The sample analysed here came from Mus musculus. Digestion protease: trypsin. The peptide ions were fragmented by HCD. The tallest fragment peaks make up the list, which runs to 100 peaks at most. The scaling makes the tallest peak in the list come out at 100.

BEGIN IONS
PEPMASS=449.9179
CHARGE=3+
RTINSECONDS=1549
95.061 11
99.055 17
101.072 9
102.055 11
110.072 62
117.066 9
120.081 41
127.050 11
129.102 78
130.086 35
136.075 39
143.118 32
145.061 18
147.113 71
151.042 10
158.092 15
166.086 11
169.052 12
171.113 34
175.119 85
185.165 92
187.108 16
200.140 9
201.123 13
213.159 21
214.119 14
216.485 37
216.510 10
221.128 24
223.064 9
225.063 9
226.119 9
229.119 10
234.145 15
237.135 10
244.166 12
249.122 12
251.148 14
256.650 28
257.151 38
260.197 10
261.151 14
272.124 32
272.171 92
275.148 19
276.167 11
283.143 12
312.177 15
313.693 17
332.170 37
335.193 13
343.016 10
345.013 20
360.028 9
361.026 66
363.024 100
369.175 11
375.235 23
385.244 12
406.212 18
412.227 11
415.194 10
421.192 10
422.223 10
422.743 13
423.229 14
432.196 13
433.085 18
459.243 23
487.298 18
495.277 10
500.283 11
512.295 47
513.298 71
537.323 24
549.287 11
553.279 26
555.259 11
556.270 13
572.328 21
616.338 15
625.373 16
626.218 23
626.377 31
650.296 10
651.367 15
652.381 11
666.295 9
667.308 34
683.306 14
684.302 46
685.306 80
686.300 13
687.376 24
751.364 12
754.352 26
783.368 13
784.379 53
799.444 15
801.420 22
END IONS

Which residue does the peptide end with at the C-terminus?
Arginine (R).

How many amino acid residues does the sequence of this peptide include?
Residue count: 11.

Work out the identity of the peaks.
y1 at 175.119 | y2 at 312.177 | y3 at 459.243 | y4 at 572.328 | y6 at 799.444 | b4 at 412.227 | b5 at 549.287 | b5 2+ at 275.148 | b6 2+ at 332.170 | y1-NH3 at 158.092 | b2-NH3 at 237.135 | imm. H at 110.072 | imm. F at 120.081

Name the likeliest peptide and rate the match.
RPSAHNLLFHR
Reliability: almost certain

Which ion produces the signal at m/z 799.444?
The annotation at m/z 799.444 is y6, which stands for the last 6 residues (NLLFHR), charge 1+.

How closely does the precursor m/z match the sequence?
Expected m/z 449.9179; deviation -0.1 ppm.

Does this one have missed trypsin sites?
None were missed.